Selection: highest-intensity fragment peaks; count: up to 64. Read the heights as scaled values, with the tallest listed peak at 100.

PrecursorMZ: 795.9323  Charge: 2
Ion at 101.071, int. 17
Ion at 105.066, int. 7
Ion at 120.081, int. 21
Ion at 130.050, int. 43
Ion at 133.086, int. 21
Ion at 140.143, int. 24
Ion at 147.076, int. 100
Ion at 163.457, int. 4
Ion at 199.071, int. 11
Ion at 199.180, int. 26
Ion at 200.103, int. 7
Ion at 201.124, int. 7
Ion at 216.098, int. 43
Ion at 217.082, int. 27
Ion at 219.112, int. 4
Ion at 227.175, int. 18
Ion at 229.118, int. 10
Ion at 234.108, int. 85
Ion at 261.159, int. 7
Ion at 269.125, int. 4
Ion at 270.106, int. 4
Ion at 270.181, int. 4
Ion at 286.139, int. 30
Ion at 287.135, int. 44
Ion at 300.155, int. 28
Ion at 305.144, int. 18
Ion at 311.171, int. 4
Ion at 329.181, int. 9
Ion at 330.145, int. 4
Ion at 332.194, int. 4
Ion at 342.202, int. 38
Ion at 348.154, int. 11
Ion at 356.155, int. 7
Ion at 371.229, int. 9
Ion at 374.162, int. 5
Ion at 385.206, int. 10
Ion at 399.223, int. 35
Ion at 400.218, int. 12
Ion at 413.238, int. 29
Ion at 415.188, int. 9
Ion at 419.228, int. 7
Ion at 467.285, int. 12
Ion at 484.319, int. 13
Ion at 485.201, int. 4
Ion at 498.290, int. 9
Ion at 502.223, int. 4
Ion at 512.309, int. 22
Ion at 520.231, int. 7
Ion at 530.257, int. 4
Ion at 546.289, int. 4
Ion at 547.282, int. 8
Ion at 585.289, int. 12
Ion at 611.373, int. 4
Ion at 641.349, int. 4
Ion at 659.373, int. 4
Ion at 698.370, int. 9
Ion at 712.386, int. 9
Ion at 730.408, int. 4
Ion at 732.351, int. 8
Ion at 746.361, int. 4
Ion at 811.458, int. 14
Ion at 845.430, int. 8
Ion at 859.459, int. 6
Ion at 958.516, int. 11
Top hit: LLDAVVEAFLSQASQ - 0.90
PTMs: none
Formula: C71H115N17O24
Calculated mass: 1589.8301 Da
Mass error: +12.5 ppm
Bond coverage: 11 of 14
Cleavage: one end was not made by the enzyme
Order not fixed by the main ion series: E7-A8, S11-Q12
Peak assignments: 101.071 [Q immonium], 120.081 [F immonium], 130.050 [y1-NH3], 147.076 [y1], 199.180 [a2], 200.103 [QA internal], 201.124 [LS internal], 216.098 [y2-H2O], 217.082 [y2-NH3], 219.112 [AF internal], 227.175 [b2], 229.118 [LD internal], 234.108 [y2], 261.159 [FL internal], 270.181 [AVV internal], 286.139 [DAV internal], 287.135 [y3-H2O], 300.155 [LDA internal], 305.144 [y3], 311.171 [LSQ-H2O internal], 329.181 [LSQ internal], 330.145 [EAF-H2O internal], 332.194 [AFL internal], 342.202 [b3], 348.154 [EAF internal], 385.206 [DAVV internal], 399.223 [LDAV internal], 400.218 [LSQA internal], 413.238 [b4], 415.188 [y4-H2O], 419.228 [AFLS internal], 502.223 [y5-H2O], 512.309 [b5], 520.231 [y5], 611.373 [b6], 811.458 [b8], 958.516 [b9]

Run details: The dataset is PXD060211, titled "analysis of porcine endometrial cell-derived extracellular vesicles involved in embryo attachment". Biological source: Sus scrofa domesticus. Experimental condition: strain: primary endometrial cells; material: extracellular vesicles from cell culture medium; medium: DMEM without fetal bovine serum. Enzyme: trypsin. MS/MS acquired on Q Exactive.